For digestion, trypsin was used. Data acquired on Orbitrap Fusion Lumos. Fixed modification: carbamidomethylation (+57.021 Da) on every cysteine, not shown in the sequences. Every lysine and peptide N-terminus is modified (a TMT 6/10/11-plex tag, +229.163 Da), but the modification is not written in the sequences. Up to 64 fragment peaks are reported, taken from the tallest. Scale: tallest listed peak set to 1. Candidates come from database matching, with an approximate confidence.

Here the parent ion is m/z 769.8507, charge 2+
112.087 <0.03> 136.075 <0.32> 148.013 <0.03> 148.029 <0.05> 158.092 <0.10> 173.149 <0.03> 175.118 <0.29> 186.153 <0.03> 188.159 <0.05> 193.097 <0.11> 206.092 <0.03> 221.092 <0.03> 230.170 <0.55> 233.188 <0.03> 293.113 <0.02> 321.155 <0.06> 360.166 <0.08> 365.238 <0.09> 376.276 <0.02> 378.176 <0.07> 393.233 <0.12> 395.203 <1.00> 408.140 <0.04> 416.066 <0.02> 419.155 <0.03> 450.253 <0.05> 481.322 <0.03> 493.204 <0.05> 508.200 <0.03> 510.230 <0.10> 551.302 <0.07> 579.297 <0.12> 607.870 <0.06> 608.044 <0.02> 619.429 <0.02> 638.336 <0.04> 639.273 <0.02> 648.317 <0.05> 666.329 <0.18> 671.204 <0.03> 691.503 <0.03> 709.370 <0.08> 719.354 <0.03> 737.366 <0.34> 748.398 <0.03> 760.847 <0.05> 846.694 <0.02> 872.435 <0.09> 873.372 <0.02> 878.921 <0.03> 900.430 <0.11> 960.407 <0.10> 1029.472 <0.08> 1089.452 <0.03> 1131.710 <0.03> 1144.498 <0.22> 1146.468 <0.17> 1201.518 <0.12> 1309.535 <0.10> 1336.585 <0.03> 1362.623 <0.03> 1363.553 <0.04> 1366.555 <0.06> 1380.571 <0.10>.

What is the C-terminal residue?
R = arginine.

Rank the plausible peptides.
YGESAYEDGYR (confidence 0.99)

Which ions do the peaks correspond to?
175.118 is y1, 395.203 is y3, 510.230 is y4, 639.273 is y5, 873.372 is y7, 960.407 is y8, 1089.452 is y9, 1146.468 is y10, 393.233 is b1, 450.253 is b2, 579.297 is b3, 666.329 is b4, 737.366 is b5, 900.430 is b6, 1029.472 is b7, 1144.498 is b8, 1201.518 is b9, 158.092 is y1-NH3, 321.155 is y2-NH3, 378.176 is y3-NH3, 493.204 is y4-NH3, 648.317 is b4-H2O, 719.354 is b5-H2O, 365.238 is a1, 551.302 is a3, 638.336 is a4, 709.370 is a5, 872.435 is a6, 760.847 is p-H2O^2, 193.097 is GY-CO internal, 221.092 is GY internal, 293.113 is YE internal, 408.140 is YED internal, 112.087 is imm(R-NH3), 136.075 is imm(Y), 230.170 is whole tag